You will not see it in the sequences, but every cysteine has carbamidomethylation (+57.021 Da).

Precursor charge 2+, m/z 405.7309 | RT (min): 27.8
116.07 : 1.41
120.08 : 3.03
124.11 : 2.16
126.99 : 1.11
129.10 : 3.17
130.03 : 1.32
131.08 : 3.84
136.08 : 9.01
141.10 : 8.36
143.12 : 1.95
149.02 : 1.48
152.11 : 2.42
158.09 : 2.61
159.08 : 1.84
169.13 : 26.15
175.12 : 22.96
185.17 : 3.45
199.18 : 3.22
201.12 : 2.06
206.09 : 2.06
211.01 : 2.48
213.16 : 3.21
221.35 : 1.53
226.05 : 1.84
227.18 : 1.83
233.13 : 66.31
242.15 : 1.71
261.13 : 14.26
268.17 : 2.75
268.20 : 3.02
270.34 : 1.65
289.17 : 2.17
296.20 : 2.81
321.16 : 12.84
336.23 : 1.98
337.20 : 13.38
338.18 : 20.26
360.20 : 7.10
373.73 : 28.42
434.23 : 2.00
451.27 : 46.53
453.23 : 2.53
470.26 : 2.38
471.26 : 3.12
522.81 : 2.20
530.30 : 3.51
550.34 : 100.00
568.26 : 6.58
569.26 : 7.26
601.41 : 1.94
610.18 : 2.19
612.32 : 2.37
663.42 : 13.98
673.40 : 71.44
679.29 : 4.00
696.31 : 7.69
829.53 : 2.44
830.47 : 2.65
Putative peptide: M(ox)IVIYR
Probability: 99%
Next best: -
PTMs: oxidation on M1; Formula: C37H63N9O9S; Precursor mass error: +0.4 ppm; Cleavages seen: 5 of 5; Precursor neutral mass: 809.447 Da
Interpreted peaks: imm(Y) at 136.08, y1-NH3 at 158.09, y1 at 175.12, IV-CO internal at 185.17, IV internal at 213.16, a2 at 233.13, b2 at 261.13, b3-CH4SO at 296.20, y2-NH3 at 321.16, y2 at 338.18, b3 at 360.20, precursor-CH4SO^2+ at 373.73, y3 at 451.27, y4 at 550.34, y5 at 663.42

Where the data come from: The sample material stems from Homo sapiens. Fragmentation was carried out by HCD.